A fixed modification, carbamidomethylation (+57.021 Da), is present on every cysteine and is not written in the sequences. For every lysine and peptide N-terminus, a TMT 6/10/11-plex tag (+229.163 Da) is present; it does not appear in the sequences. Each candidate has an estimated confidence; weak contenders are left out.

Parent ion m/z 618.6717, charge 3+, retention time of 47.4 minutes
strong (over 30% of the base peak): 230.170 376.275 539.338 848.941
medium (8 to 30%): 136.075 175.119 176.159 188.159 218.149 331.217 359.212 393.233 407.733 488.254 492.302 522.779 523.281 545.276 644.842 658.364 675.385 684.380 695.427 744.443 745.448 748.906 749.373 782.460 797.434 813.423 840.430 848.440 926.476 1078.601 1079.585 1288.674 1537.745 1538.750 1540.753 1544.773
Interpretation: EEGLREESGVYK
P(correct): 0.99
Close rivals: none in contention
Molecular formula: C75[13C]8H134N18[15N]2O27 | Calculated mass: 1852.9936 Da | Precursor error: -0.2 ppm | Explained intensity: 44% | Cleavages seen: 9 of 11 | Precursor neutral mass: 1852.993 Da | Residues whose order the peaks leave open: G9-V10
Assignments: {"136.075": "Y immonium", "230.170": "intact tag", "331.217": "a1", "359.212": "b1", "376.275": "y1", "407.733": "b5^2", "488.254": "b2", "539.338": "y2", "545.276": "b3", "658.364": "b4", "695.427": "y4", "782.460": "y5", "797.434": "b5-NH3", "926.476": "b6-NH3"}

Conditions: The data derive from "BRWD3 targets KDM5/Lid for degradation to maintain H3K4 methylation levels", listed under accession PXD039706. Sample organism: Drosophila melanogaster. Sample conditions: material: embryos; time: 18-24 h after egg laying; extract: anti-HA immunoprecipitation; mixed conditions: BRWD3-HA IP and Oregon-R control IP, 3 replicates each. The proteins were cleaved with trypsin. Instrument and fragmentation method: Orbitrap Fusion, HCD.